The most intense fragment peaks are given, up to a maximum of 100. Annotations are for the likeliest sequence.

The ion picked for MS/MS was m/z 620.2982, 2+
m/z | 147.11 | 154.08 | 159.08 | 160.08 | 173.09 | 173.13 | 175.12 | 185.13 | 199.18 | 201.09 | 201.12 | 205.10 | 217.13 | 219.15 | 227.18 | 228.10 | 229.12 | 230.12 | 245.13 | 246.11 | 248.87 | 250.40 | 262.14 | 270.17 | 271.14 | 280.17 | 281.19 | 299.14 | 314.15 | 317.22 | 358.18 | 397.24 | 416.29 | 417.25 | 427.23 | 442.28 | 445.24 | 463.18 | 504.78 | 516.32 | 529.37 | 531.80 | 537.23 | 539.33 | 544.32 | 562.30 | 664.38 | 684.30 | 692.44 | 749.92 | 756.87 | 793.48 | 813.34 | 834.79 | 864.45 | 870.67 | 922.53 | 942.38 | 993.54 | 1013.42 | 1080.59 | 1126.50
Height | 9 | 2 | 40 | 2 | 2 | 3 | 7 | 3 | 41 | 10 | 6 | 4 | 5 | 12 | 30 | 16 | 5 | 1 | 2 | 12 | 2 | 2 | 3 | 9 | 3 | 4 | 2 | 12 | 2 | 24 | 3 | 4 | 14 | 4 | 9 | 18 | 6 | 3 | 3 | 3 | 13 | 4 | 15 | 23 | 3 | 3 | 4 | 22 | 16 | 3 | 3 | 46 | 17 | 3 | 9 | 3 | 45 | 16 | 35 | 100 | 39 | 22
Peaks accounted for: [(147.11, "y_1"), (262.14, "y_2"), (537.23, "y_4"), (684.30, "y_5"), (813.34, "y_6"), (942.38, "y_7"), (1013.42, "y_8"), (1126.50, "y_9"), (227.18, "b_2"), (199.18, "a_2")]
Potential peptides:
  ILAEEFGW(diox)DK | fairly high, 90%
Molecular formula: C57H82N12O19 | Intensity explained: 35% | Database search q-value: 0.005 | Stretches of unproven order: G7-W8

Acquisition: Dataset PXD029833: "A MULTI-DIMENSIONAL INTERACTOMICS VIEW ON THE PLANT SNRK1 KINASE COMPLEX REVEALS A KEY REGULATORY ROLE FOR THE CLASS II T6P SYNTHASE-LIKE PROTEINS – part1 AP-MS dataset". organism=Arabidopsis thaliana. For digestion, trypsin was used.